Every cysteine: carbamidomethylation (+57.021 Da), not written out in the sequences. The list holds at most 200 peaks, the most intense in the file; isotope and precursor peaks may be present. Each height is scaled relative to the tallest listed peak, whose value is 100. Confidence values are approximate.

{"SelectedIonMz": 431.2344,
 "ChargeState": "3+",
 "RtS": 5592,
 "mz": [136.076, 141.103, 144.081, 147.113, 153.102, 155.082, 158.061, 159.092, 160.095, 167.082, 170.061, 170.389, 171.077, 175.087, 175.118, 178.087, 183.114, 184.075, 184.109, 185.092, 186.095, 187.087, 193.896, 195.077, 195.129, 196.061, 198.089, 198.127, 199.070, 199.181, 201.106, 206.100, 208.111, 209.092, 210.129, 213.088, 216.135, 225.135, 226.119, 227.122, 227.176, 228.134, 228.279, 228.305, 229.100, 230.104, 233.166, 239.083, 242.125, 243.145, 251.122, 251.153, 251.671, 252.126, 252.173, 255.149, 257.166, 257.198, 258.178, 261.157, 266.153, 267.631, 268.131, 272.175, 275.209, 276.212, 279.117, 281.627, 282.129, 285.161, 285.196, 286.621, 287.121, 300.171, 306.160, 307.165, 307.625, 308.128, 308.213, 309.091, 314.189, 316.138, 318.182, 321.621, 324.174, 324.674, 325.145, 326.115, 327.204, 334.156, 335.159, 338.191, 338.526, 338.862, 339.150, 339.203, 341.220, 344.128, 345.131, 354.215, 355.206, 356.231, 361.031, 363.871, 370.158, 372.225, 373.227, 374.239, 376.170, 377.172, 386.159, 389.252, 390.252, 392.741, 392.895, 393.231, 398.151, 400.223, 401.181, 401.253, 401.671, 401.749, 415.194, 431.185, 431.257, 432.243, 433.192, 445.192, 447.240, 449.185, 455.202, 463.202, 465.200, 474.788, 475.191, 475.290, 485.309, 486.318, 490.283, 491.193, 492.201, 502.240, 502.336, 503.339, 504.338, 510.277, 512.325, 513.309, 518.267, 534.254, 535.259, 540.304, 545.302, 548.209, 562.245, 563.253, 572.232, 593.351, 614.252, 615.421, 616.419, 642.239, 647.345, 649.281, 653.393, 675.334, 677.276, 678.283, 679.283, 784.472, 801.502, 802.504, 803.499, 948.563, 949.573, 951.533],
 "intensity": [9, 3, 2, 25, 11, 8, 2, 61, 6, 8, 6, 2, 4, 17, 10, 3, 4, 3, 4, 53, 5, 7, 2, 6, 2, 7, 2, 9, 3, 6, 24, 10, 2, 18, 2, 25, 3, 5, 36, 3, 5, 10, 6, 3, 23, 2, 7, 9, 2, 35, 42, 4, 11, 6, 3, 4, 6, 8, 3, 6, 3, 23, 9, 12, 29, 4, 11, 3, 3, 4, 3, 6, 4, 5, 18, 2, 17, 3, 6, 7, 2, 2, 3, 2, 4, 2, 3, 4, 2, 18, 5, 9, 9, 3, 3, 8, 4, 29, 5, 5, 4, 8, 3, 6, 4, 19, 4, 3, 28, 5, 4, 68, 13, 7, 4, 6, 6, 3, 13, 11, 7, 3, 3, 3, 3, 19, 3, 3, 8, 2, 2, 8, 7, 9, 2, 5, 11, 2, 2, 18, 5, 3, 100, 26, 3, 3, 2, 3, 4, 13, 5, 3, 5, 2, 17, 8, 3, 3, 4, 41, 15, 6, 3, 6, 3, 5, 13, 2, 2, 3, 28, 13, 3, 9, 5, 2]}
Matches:
#1 DPMFWIINKK (confidence 0.99)
PTMs: none
Mass error: +1.5 ppm
Explained intensity: 65%
Bond coverage: 9 of 9
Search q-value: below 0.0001
From protein: Arylphorin subunit alpha (A0A8R2C8Y4)
Fragment ions: 147.11: y(1)+, 275.21: y(2)+, 389.25: y(3)+, 195.13: y(3)++, 502.34: y(4)+, 251.67: y(4)++, 615.42: y(5)+, 308.21: y(5)++, 801.50: y(6)+, 401.25: y(6)++, 948.56: y(7)+, 474.79: y(7)++, 540.30: y(8)++, 392.90: y(9)+++, 213.09: b(2)+, 344.13: b(3)+, 491.19: b(4)+, 677.28: b(5)+, 257.20: y(2)-H2O+, 258.18: y(2)-NH3+, 372.23: y(3)-NH3+, 485.31: y(4)-NH3+, 784.47: y(6)-NH3+, 392.74: y(6)-NH3++, 195.08: b(2)-H2O+, 326.12: b(3)-H2O+, 185.09: a(2)+, 463.20: a(4)+, 649.28: a(5)+, 199.18: internal-II-CO, 201.11: internal-PM-CO, 227.18: internal-II, 228.13: internal-IN, 229.10: internal-PM, 243.15: internal-NK, 251.12: internal-MF-CO, 272.18: internal-WI-CO, 279.12: internal-MF, 300.17: internal-WI, 306.16: internal-FW-CO, 334.16: internal-FW, 341.22: internal-IIN, 356.23: internal-INK, 376.17: internal-PMF, 447.24: internal-FWI, 465.20: internal-MFW, 562.25: internal-PMFW, 675.33: internal-PMFWI, 159.09: imm W, 160.10: imm W isotope, 186.10: a(2)+ isotope, 230.10: internal-PM isotope, 252.13: internal-MF-CO isotope, 252.17: y(4)++ isotope, 276.21: y(2)+ isotope, 307.17: internal-FW-CO isotope, 335.16: internal-FW isotope, 345.13: b(3)+ isotope, 373.23: y(3)-NH3+ isotope, 377.17: internal-PMF isotope, 390.25: y(3)+ isotope, 393.23: y(9)+++ isotope, 475.29: y(7)++ isotope, 492.20: b(4)+ isotope, 503.34: y(4)+ isotope, 504.34: y(4)+ 2nd isotope, 563.25: internal-PMFW isotope, 616.42: y(5)+ isotope, 678.28: b(5)+ isotope, 802.50: y(6)+ isotope, 949.57: y(7)+ isotope

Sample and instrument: Taxon: Bombyx mori. Conditions of this sample: material: whole animal; time: pupa, day 3 post-pupation; stage: pupa. For digestion, trypsin was used. Which instrument and fragmentation? Orbitrap Exploris 480 and HCD.